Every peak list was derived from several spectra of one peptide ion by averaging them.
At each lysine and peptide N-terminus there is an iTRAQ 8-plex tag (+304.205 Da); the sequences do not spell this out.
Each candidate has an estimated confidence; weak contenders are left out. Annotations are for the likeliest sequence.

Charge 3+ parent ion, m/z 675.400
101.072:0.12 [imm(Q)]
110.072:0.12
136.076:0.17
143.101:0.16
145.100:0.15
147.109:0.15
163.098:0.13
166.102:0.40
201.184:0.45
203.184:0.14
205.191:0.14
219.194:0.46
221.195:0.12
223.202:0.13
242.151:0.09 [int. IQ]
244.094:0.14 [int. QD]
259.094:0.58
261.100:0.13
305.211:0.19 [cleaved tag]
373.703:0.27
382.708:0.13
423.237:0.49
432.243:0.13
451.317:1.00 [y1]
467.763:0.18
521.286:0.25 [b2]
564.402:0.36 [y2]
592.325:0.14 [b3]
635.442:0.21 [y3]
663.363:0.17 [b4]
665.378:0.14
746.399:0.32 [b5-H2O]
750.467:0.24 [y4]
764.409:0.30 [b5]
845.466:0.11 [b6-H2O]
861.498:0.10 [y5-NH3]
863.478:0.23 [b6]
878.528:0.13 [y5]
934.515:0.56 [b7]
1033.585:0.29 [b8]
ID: TN[Deamidated]AATVAVIQDALK - 99%
PTMs: deamidation on N2; Explained intensity: 51%; Bonds covered: 12 of 13; Taxon: Escherichia coli; Residues the ladder does not order: T1-N2

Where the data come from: The sample originates from Escherichia coli. The spectra were recorded with HCD fragmentation.